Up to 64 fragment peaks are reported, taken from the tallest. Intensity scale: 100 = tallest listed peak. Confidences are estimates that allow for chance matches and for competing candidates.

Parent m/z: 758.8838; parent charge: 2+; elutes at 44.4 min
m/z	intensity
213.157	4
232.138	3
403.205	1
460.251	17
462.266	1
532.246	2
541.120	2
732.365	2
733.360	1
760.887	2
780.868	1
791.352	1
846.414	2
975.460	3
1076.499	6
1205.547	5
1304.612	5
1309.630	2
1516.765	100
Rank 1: VLVETENSLENNR, firm, 99%
Modifications: none
Elemental formula: C62H105N19O25
Monoisotopic mass: 1515.7529 Da
Share of listed intensity explained: 81%
Protein: Gluconolactonase (CPM_0109, A0A1N5SA42)
Organism: Cuniculiplasma divulgatum
Measured neutral mass: 1515.753 Da
Peak identities: 213.157 -> b2; 403.205 -> y3; 532.246 -> y4; 732.365 -> y6; 846.414 -> y7; 975.460 -> y8; 1076.499 -> y9; 1205.547 -> y10; 1304.612 -> y11; 1516.765 -> p

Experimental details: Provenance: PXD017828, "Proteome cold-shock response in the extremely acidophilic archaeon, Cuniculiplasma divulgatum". Sample origin: Cuniculiplasma divulgatum. The study asks how the acidophilic archaeon Cuniculiplasma divulgatum responds to a short cold shock. Triplicate exponential cultures grown at 37 °C were split; one half was placed at 0 °C for 3 h while the other half stayed at 37 °C, and intracellular proteomes were compared by label-free quantification. Sample details: strain: S5 (JCM 30642T); material: cells; medium: modified DSMZ medium 88. The proteins underwent trypsin digestion.